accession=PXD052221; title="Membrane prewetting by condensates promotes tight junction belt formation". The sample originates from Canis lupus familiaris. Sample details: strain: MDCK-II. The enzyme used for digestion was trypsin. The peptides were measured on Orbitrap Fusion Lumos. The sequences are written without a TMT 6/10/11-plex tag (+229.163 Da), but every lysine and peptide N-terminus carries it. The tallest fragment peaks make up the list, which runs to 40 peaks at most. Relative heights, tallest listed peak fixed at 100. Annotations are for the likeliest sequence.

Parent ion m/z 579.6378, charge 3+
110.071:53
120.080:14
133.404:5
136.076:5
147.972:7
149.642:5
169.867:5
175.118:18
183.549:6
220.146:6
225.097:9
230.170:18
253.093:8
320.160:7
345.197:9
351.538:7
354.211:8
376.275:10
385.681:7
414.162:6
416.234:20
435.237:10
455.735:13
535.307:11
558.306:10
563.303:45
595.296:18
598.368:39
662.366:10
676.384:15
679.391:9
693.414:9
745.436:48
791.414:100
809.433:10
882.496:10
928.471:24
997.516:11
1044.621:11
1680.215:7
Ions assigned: H immonium (110.07), F immonium (120.08), y1 (175.12), int. DH-CO (225.10), whole tag (230.17), int. DH (253.09), b1 (345.20), b2 (416.23), y3 (435.24), b6-H2O 2+ (455.74), a3 (535.31), p-CH4SO 3+ (558.31), b3 (563.30), b8 2+ (595.30), y5-CH4SO (598.37), y5 (662.37), b4 (676.38), y6-CH4SO (745.44), b5 (791.41), y6 (809.43), y7-CH4SO (882.50), b6 (928.47), y8-CH4SO (997.52)
Sequences that fit: {"DAFIDHFNIM(ox)IR": 0.99}
Formula: C76[13C]4H122N19[15N]O21S | Calculated mass: 1735.8919 Da | Explained intensity: 81% | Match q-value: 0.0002 | Observed mass: 1735.892 Da | Order not shown by the fragments: M10-I11